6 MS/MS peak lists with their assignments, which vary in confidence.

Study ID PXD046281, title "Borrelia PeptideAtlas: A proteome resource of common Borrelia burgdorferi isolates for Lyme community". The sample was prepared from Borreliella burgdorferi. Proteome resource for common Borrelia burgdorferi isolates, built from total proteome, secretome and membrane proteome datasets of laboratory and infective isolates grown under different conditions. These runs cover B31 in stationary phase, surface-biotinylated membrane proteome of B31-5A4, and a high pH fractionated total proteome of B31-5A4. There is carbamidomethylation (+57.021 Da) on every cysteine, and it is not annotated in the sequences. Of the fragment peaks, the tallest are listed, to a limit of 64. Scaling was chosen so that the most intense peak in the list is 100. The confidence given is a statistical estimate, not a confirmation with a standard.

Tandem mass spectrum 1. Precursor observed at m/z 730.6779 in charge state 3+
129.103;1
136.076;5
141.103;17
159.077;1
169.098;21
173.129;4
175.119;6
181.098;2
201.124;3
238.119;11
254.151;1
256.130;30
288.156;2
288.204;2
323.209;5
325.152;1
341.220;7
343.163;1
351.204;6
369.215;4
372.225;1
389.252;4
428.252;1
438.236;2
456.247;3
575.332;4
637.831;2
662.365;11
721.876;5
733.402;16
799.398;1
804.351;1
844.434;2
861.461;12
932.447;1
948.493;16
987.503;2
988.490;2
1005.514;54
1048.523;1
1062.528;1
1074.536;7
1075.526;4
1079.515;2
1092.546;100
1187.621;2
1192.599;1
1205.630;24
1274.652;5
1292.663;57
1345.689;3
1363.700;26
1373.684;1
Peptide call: (ac)-AKINT(ph)PAS(ph)LSGSQASWTLR
Estimated confidence: probable, 95%
Peak annotations: y1 175.119, y2 288.204, y3 389.252, y4 575.332, y5 662.365, y6 733.402, y7 861.461, y8 948.493, y9 1005.514, y10 1092.546, y11 1205.630, y3-NH3 372.225, y7-NH3 844.434, y9-H2O 987.503, y9-NH3 988.490, y10-H2O 1074.536, y10-NH3 1075.526, y11-H2O 1187.621, y12-H3PO4 1274.652, y12-H3PO4 2+ 637.831, y13-H3PO4 1345.689, y14-H3PO4 2+ 721.876, internal-PA-CO 141.103, internal-AS 159.077, internal-PA 169.098, internal-LS-CO 173.129, internal-LS 201.124

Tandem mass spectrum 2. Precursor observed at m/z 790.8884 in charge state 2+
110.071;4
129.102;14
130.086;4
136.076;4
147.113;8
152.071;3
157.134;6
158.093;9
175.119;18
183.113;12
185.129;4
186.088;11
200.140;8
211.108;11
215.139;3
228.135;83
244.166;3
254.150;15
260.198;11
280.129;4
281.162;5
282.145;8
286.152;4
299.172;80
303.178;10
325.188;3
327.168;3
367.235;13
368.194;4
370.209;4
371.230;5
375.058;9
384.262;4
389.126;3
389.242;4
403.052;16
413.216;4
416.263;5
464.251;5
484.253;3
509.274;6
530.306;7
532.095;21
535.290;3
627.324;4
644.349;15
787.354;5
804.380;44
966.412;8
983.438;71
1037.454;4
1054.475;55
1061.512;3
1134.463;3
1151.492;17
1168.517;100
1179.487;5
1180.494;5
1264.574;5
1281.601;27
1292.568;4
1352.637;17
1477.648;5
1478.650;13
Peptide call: no confident match

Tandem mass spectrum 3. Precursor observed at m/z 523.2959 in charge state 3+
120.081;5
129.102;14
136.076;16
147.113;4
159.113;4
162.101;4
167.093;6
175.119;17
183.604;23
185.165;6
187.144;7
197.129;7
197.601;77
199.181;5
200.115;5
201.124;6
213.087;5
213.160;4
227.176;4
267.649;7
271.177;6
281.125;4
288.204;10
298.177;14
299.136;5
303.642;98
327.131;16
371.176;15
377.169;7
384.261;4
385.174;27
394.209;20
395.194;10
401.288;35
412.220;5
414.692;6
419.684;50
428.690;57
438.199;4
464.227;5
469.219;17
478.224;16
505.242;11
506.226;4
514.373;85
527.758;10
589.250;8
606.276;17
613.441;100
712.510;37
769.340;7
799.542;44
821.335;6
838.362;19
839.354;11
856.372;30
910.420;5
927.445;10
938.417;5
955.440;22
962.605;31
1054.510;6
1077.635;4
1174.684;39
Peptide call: none found

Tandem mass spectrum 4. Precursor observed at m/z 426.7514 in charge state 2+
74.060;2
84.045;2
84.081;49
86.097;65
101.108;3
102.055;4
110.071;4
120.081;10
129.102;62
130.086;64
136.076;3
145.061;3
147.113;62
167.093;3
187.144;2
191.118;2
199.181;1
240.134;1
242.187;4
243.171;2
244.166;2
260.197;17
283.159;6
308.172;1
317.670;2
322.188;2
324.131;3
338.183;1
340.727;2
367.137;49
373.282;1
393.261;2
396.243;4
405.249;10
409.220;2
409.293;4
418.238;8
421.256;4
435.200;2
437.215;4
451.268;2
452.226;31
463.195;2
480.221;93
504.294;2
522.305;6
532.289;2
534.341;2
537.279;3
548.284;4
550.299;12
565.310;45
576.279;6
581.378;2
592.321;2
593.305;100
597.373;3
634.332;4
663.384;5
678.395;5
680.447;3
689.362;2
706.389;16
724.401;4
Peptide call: KAIS(ph)ILK
Estimated confidence: probable, 95%
Peak annotations: y1 147.113, y2 260.197, y3 373.282, y6 724.401, b4 480.221, b5 593.305, b6 706.389, y1-H2O 129.102, y1-NH3 130.086, y2-H2O 242.187, y2-NH3 243.171, b4-NH3 463.195, b5-NH3 576.279, b6-NH3 689.362, a1 101.108, a4 452.226, a5 565.310, a6 678.395, precursor-NH3 2+ 418.238, Imm-K-NH3 84.081, Imm-L/I 86.097

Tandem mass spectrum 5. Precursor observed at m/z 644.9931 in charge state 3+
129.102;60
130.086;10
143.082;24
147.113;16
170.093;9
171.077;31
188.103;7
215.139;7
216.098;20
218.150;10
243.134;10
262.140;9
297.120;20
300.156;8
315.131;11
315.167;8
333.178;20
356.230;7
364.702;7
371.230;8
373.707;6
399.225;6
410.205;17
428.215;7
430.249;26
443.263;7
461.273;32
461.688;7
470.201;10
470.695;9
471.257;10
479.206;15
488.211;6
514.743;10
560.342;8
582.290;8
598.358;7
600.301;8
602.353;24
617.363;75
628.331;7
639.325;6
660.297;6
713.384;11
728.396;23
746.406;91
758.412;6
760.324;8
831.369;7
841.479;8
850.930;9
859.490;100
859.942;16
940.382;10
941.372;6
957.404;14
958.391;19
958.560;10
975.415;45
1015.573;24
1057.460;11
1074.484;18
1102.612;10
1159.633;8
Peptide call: no confident match

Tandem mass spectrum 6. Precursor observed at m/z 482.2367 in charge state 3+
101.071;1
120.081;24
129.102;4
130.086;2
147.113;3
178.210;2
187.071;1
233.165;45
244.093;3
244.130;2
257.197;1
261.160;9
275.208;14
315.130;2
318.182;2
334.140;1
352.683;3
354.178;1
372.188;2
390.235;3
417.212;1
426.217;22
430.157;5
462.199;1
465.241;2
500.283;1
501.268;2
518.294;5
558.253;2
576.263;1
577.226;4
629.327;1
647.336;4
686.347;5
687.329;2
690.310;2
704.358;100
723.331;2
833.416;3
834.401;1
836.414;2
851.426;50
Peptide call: no confident match